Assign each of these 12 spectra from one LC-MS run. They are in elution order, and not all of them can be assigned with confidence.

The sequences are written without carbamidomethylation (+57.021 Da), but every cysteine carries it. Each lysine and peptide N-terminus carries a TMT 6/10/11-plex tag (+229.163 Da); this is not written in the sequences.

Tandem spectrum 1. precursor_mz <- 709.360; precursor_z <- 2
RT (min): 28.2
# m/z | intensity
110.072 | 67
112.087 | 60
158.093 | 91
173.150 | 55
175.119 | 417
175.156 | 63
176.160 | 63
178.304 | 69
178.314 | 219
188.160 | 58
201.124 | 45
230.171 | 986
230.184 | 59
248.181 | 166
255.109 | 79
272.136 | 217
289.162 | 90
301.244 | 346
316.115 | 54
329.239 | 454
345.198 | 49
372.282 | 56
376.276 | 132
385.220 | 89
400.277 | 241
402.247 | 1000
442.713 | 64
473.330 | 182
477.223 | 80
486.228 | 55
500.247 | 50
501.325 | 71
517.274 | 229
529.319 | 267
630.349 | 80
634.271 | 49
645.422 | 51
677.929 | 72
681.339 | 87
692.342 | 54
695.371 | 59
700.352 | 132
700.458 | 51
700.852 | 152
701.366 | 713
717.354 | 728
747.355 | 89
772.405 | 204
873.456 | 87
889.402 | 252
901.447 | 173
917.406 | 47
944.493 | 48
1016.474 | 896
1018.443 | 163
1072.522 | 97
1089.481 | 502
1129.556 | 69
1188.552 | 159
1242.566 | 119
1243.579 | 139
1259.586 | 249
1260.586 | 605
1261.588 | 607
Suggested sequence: VAEGDAEDINR
ID confidence: very strong
Close rivals: none found
Formula: C55[13C]4H97N16[15N]O23
Monoisotopic mass: 1416.7048 Da
Peptide ends: one end was not made by the enzyme
Marked peaks: 112.09: Imm-R-NH3; 158.09: y1-NH3; 175.12: y1; 230.17: intact tag; 272.14: y2-NH3; 289.16: y2; 301.24: a1; 316.12: int(DAE); 329.24: b1; 372.28: a2; 385.22: y3-NH3; 400.28: b2; 402.25: y3; 500.25: y4-NH3; 501.33: a3; 517.27: y4; 529.32: b3; 700.35: precursor-H2O++; 700.85: precursor-NH3++; 701.37: b5; 717.35: y6; 772.41: b6; 873.46: a7; 889.40: y8; 901.45: b7; 1016.47: b8; 1018.44: y9; 1089.48: y10; 1129.56: b9

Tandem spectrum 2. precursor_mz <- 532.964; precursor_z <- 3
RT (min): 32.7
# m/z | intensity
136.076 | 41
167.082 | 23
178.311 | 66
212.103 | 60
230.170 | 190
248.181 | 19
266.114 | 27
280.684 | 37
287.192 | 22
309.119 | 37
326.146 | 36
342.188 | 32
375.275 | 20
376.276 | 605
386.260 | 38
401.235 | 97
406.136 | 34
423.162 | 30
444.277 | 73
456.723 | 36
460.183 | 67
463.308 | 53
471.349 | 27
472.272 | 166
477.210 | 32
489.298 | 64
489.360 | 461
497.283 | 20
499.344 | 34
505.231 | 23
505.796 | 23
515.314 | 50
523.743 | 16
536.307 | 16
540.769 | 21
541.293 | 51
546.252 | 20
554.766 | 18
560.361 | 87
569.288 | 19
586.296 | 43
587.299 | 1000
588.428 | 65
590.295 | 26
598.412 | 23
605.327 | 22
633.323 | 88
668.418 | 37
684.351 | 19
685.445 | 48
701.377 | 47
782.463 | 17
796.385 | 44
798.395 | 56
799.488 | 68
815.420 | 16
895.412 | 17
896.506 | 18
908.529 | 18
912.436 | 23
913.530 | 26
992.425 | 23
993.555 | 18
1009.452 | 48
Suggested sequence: GNADPNNN(-17.03)VLK
ID confidence: moderate
Close rivals: none found
Marked peaks: 212.10: int(PN); 230.17: intact tag; 287.19: b1; 326.15: int(PNN); 376.28: y1; 401.24: b2; 423.16: int(PNNN(-17.03)); 444.28: a3; 471.35: y2-H2O; 472.27: b3; 489.36: y2; 497.28: y7-NH3++; 505.80: y7++; 569.29: b4-H2O; 587.30: b4; 588.43: y3; 668.42: y4-NH3; 684.35: b5; 685.45: y4; 782.46: y5-NH3; 798.40: b6; 799.49: y5; 895.41: b7-NH3; 896.51: y6-NH3; 912.44: b7; 913.53: y6; 992.43: b8-NH3; 993.56: y7-NH3; 1009.45: b8

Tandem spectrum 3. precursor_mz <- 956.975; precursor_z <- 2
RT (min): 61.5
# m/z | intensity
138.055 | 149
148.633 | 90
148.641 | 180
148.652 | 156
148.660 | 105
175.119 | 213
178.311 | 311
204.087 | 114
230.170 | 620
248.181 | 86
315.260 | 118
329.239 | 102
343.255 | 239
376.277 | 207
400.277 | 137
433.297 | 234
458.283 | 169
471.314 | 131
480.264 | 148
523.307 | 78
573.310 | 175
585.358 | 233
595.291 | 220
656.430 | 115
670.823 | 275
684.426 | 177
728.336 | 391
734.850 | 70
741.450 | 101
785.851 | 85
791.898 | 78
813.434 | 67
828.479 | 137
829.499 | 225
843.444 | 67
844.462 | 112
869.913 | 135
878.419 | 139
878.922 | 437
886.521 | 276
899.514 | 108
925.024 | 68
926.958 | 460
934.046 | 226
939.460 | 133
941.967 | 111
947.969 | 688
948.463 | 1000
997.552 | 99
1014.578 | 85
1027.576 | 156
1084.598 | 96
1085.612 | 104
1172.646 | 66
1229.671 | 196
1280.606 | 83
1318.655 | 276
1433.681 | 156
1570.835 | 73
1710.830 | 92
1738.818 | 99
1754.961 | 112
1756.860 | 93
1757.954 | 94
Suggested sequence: none found

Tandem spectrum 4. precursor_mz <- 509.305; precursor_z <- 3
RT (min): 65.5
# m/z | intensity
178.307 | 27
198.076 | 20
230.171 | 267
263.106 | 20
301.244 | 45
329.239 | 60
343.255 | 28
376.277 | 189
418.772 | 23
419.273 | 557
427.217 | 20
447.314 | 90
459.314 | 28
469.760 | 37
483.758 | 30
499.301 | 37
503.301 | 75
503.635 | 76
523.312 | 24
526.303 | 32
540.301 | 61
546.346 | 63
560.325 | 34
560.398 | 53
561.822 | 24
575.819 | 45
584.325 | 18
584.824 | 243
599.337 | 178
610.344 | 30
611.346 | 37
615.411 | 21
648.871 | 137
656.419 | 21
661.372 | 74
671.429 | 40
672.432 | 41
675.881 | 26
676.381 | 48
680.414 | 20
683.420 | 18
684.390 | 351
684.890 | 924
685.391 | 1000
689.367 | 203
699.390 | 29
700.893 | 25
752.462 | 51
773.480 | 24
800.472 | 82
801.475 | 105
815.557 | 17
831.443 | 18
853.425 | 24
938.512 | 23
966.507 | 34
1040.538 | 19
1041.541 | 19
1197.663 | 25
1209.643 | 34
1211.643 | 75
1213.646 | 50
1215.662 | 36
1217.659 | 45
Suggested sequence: VGSSEAALLAK with a sodium ion in place of a proton (+21.982 Da); the site is not settled
ID confidence: moderate
Close rivals: none found
Marked peaks: 230.17: intact tag; 301.24: a1; 329.24: b1; 376.28: y1; 447.31: y2; 503.30: precursor-H2O+++; 503.64: precursor-H2O+++ isotope; 560.33: b4; 560.40: y3; 561.82: y9-H2O++; 599.34: y10++; 815.56: y6; 853.43: b7; 938.51: a8; 966.51: b8; 1197.66: y10

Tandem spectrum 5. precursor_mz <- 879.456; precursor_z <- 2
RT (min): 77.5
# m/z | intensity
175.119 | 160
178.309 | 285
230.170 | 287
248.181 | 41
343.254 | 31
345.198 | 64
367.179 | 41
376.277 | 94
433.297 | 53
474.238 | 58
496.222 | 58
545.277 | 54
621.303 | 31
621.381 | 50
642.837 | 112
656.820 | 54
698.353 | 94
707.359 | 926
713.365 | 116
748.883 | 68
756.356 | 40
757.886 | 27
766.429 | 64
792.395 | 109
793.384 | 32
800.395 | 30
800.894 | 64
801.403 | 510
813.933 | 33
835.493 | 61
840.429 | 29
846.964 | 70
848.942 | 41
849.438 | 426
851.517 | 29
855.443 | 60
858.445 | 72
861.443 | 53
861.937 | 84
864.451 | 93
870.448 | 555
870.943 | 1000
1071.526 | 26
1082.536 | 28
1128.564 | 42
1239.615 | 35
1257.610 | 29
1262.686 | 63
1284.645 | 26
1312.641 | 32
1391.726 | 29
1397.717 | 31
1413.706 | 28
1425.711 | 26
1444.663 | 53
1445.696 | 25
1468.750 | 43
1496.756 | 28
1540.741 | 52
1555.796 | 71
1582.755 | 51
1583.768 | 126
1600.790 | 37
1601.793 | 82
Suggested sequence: none found

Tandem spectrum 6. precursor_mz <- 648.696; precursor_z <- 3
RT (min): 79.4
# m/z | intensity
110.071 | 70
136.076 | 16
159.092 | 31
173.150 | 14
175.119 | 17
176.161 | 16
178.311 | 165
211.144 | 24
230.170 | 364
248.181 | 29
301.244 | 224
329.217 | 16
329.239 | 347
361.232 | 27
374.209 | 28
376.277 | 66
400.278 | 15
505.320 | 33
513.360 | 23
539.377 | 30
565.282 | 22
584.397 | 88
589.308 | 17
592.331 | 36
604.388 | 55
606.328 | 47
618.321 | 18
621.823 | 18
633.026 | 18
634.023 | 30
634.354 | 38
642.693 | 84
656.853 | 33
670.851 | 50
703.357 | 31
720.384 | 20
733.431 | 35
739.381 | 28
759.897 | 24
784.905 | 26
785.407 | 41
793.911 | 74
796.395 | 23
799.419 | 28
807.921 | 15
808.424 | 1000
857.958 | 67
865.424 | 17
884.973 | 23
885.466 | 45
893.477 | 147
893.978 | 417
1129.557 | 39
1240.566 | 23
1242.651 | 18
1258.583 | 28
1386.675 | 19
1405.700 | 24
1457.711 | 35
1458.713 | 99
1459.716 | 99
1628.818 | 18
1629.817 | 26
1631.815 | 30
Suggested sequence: VPLYIGSTEEVEK with a sodium ion in place of a proton (+21.982 Da) (unlocalised)
ID confidence: strong
Close rivals: none found
Marked peaks: 136.08: Imm-Y; 211.14: int(PL); 230.17: intact tag; 301.24: a1; 329.24: b1; 374.21: int(PLY); 376.28: y1; 505.32: y2; 539.38: b3; 565.28: y8++; 604.39: y3; 621.82: y9++; 642.69: precursor-H2O+++; 703.36: y10++; 733.43: y4; 759.90: y11++; 799.42: y12-H2O++; 808.42: y12++; 1129.56: y8; 1242.65: y9; 1405.70: y10

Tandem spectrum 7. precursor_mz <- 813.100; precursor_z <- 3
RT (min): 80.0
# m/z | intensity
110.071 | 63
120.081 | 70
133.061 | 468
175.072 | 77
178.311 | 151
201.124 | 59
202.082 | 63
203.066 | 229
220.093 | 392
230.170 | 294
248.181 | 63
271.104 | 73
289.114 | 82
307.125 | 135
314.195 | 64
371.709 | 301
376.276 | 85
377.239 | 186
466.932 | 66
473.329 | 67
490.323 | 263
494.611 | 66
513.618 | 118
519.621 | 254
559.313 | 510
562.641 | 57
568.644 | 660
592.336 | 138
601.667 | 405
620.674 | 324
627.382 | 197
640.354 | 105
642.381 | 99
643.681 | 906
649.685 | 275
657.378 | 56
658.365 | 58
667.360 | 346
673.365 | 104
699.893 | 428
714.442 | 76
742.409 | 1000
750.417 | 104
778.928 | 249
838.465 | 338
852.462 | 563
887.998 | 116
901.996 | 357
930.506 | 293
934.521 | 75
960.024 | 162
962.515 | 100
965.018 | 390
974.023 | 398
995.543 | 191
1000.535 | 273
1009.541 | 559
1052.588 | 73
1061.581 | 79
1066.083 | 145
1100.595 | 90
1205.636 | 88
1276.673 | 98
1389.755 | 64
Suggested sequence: FLHDPSKDTGFVGSALSSN
ID confidence: very strong
Close rivals: none found
Formula: C103[13C]8H171N25[15N]2O34
Monoisotopic mass: 2436.2691 Da
Peptide ends: one end was not made by the enzyme
Marked peaks: 110.07: Imm-H; 120.08: Imm-F; 133.06: y1; 175.07: int(SS); 201.12: int(LS); 202.08: y2-H2O; 203.07: y2-NH3; 220.09: y2; 230.17: intact tag; 289.11: y3-H2O; 307.13: y3; 314.20: b3++; 371.71: b4++; 377.24: b1; 490.32: b2; 627.38: b3; 642.38: b7++; 657.38: int(DPSK); 699.89: b8++; 742.41: b4; 750.42: b9++; 778.93: b10++; 852.46: b11++; 902.00: b12++; 930.51: b13++; 965.02: b14-H2O++; 974.02: b14++; 1000.54: b15-H2O++; 1009.54: b15++; 1066.08: b16++; 1100.60: b17-H2O++

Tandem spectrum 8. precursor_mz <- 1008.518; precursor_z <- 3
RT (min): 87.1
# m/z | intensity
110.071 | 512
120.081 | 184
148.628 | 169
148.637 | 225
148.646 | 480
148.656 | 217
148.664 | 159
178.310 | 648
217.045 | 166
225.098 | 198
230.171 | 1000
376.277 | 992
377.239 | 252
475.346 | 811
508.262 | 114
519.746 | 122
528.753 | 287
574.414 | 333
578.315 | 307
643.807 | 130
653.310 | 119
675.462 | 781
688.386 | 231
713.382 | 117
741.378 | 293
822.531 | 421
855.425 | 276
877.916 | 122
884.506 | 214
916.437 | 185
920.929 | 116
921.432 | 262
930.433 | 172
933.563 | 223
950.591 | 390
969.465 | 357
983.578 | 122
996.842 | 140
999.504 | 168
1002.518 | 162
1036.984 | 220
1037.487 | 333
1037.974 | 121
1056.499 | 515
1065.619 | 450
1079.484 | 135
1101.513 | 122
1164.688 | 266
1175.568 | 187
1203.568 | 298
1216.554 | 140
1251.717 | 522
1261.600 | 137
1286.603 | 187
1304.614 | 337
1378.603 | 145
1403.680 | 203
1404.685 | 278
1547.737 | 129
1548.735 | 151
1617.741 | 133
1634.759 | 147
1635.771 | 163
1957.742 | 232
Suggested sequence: FSNYNNSFTVGSSHSVDQFTVVK as its M+1 isotope
ID confidence: very strong
Close rivals: none found
Formula: C130[13C]8H206N32[15N]2O42
Monoisotopic mass: 3021.5238 Da
Source protein: Mitochondrial outer membrane protein porin 4 (VDAC4, Q9FKM2)
Protein positions: 204-226
Marked peaks: 110.07: Imm-H; 120.08: Imm-F; 225.10: int(SH); 230.17: intact tag; 376.28: y1; 377.24: b1; 475.35: y2; 574.41: y3; 578.32: b3; 675.46: y4; 713.38: a4; 741.38: b4; 822.53: y5; 855.43: b5; 920.93: b15-H2O++; 921.43: b15-H2O++ isotope; 933.56: y6-NH3; 950.59: y6; 969.47: b6; 1002.52: precursor-NH3+++; 1036.98: b17++; 1037.49: b17++ isotope; 1056.50: b7; 1065.62: y7; 1164.69: y8; 1175.57: a8; 1203.57: b8; 1216.55: b20-NH3++; 1251.72: y9; 1286.60: b9-H2O; 1304.61: b9; 1403.68: b10; 1404.69: b10 isotope; 1547.74: b12; 1548.74: b12 isotope; 1617.74: b13-NH3; 1634.76: b13; 1635.77: b13 isotope

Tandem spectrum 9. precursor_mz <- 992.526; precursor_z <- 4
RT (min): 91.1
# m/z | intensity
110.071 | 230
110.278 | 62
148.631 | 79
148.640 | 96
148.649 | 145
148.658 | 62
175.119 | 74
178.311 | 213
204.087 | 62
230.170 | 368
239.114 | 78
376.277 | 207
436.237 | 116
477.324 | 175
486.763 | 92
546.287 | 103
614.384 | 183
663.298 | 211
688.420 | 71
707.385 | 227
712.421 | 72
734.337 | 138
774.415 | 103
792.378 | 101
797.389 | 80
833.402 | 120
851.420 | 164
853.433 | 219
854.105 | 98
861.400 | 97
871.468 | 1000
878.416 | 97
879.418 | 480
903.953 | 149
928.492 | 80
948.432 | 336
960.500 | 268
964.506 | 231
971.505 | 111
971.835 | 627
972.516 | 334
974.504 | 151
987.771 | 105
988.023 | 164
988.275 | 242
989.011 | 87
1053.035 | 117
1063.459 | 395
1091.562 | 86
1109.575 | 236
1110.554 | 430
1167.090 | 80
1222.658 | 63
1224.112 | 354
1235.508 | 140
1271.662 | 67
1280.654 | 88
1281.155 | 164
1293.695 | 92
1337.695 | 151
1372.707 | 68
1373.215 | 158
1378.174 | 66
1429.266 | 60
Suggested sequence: GCTDAVDN(+0.98)GDKLTLGQDINILALHTPCHTK as its M+1 isotope
ID confidence: strong
Close rivals: none found
Formula: C161[13C]12H284N43[15N]3O55S2
Monoisotopic mass: 3965.0595 Da
Marked peaks: 110.07: Imm-H; 230.17: intact tag; 239.11: int(HT); 376.28: y1; 436.24: y5++; 477.32: y2; 486.76: y6++; 546.29: y7-H2O++; 614.38: y3; 663.30: b4; 734.34: b5; 774.42: y4; 833.40: b6; 853.43: b12++; 871.47: y5; 903.95: b13++; 948.43: b7; 960.50: b14++; 972.52: y6; 987.77: precursor-H2O++++; 988.02: precursor-NH3++++; 988.28: precursor-NH3++++ isotope; 989.01: b15++; 1053.04: b16++; 1063.46: b8; 1091.56: y7-H2O; 1109.58: y7; 1110.55: b17++; 1167.09: b18++; 1222.66: y8; 1224.11: b19++; 1235.51: b10; 1280.65: b20++; 1281.16: b20++ isotope; 1293.70: y9; 1372.71: b22++; 1373.22: b22++ isotope; 1429.27: b23++

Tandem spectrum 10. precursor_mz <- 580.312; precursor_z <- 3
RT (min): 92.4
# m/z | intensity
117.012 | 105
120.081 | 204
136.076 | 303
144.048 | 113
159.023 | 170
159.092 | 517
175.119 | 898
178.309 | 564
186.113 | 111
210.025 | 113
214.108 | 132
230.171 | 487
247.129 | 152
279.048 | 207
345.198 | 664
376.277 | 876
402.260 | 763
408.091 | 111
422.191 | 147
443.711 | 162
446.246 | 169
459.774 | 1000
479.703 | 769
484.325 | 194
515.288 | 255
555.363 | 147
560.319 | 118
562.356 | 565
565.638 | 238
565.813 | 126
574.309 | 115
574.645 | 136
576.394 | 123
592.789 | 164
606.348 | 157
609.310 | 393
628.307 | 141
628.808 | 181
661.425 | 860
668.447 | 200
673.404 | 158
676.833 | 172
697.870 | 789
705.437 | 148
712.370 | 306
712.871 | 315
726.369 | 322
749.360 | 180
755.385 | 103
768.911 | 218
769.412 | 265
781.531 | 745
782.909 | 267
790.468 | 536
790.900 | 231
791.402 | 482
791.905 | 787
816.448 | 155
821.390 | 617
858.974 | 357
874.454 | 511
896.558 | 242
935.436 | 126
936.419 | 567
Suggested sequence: DTYPDDLLAPVLR and a sodium ion in place of a proton (+21.982 Da), position not fixed by the fragments
ID confidence: strong
Close rivals: none found
Source protein: 3-ketoacyl-CoA thiolase 2, peroxisomal (PED1, Q56WD9)
Protein positions: 72-84
Marked peaks: 136.08: Imm-Y; 175.12: y1; 230.17: intact tag; 345.20: b1; 446.25: b2; 459.77: y8++; 484.33: y4; 555.36: y5; 565.81: y10++; 574.31: precursor-H2O+++; 574.65: precursor-H2O+++ isotope; 609.31: b3; 668.45: y6; 697.87: y12++; 781.53: y7; 821.39: b5

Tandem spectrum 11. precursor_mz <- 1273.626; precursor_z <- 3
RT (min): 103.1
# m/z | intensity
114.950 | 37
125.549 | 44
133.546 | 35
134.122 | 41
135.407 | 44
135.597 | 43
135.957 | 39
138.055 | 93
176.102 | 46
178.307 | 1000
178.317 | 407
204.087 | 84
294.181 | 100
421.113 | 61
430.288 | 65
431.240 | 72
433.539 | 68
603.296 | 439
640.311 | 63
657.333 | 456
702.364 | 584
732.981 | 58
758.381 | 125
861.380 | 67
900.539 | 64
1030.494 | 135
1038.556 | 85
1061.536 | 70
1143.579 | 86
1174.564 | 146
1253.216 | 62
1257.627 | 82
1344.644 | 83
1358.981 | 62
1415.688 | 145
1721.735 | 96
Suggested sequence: GGSGDVPPYDMGNNM(+15.99)PLTIGALASNLSNATPEQQR as its M+1 isotope
ID confidence: very weak
Close rivals: GGSGDVPPYDM(+15.99)GNNMPLTIGALASNLSNATPEQQR as its M+1 isotope - very weak; GGSGDVPPYDMGNNMP(+15.99)LTIGALASNLSNATPEQQR as its M+1 isotope - very weak
The site of the modification is ambiguous.
Marked peaks, taking the likeliest candidate: 294.18: int(VPP); 603.30: b5; 640.31: y5-NH3; 657.33: y5; 702.36: b6; 758.38: y6; 1030.49: y9; 1143.58: y10; 1174.56: b10; 1257.63: y11; 1344.64: y12; 1415.69: y13

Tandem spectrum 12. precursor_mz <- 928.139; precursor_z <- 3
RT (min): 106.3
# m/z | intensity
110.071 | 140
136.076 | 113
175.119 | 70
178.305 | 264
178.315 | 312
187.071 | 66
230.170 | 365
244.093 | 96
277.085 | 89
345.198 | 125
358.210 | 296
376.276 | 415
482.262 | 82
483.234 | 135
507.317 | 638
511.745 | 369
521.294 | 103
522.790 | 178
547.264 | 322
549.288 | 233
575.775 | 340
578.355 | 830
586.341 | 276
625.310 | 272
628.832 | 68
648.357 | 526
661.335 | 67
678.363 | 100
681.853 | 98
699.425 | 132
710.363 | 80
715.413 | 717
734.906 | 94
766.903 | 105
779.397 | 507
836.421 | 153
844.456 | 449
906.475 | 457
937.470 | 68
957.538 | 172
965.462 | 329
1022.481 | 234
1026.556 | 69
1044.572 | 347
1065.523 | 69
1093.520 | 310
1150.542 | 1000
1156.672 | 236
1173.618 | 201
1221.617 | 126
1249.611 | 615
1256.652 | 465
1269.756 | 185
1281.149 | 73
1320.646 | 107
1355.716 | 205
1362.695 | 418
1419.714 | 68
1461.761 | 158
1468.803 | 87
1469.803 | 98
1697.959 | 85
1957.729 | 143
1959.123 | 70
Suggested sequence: DGFVMGEGAGVLVM(+15.99)ESLEHAMK as its M+1 isotope
ID confidence: very strong
Close rivals: none found
Formula: C115[13C]8H199N27[15N]2O37S3
Monoisotopic mass: 2780.3953 Da
Marked peaks: 110.07: Imm-H; 187.07: int(GE); 230.17: intact tag; 244.09: int(GEG); 277.09: int(M(+15.99)E); 345.20: b1; 358.21: y4++; 376.28: y1; 507.32: y2; 521.29: a3; 522.79: y7++; 549.29: b3; 578.36: y3; 648.36: b4; 678.36: y10-CH4SO++; 710.36: y10++; 715.41: y4; 734.91: y11-CH4SO++; 766.90: y11++; 779.40: b5; 836.42: b6; 844.46: y5; 906.48: precursor-CH4SO+++; 937.47: a7; 957.54: y6; 965.46: b7; 1022.48: b8; 1026.56: y7-H2O; 1044.57: y7; 1065.52: a9; 1093.52: b9; 1150.54: b10; 1173.62: y8; 1221.62: a11; 1249.61: b11; 1256.65: y9-CH4SO; 1320.65: y9; 1355.72: y10-CH4SO; 1362.70: b12; 1419.71: y10; 1461.76: b13; 1468.80: y11-CH4SO; 1469.80: y11-CH4SO isotope

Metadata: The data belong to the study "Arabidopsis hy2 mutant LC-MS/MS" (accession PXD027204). The sample was sourced from Arabidopsis thaliana. The study asks how the phytochromobilin synthase gene HY2 takes part in the salt stress response of Arabidopsis. Seedlings of wild type (Col-4) and the hy2 mutant were treated with 200 mM NaCl or water (mock) for 5 h. Proteins were compared by TMT6-labelled quantitative proteomics with peptide pre-fractionation. Recorded for this sample: strain: Col-4; material: seedlings; genotype: wild type; medium: half-strength Murashige and Skoog, 1% sucrose, agar; fraction: 5. The proteins were cleaved with trypsin. Precursors were fragmented using HCD; instrument: Orbitrap Fusion Lumos.